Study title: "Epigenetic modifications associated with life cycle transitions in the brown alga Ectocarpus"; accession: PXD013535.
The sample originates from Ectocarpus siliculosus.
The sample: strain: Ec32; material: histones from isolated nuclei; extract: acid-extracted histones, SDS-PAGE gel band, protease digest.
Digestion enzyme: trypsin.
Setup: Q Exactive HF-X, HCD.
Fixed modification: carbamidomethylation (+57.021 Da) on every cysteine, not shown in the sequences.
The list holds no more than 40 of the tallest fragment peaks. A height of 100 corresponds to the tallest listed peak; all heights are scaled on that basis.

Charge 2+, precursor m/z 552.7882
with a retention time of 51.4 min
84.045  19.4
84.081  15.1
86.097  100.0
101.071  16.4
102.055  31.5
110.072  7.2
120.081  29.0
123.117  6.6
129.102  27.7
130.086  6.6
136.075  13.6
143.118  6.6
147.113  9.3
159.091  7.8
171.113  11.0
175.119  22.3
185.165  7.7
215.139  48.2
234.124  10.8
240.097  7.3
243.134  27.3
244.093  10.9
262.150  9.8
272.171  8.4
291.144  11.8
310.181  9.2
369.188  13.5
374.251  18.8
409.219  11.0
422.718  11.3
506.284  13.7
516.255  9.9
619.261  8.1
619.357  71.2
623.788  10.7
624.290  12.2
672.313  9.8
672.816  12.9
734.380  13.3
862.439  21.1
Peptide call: LEQDPLFSR
How sure: confident, 99%
PTMs: none; Formula: C49H77N13O16; Precursor mass error: +0.7 ppm; Explained intensity: 63%; Backbone bonds with an ion: 6 of 8; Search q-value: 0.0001; Species: Ectocarpus siliculosus; Observed mass: 1103.562 Da; Stretches of unproven order: L1-E2, P5-L6
What each peak is: 84.05 = imm(E-H2O), 86.10 = imm(L/I), 101.07 = imm(Q), 102.06 = imm(E), 120.08 = imm(F), 175.12 = y1, 215.14 = a2, 243.13 = b2, 244.09 = int. QD, 262.15 = y2, 310.18 = y5 2+, 409.22 = y3, 422.72 = y7-H2O 2+, 619.36 = y5, 734.38 = y6, 862.44 = y7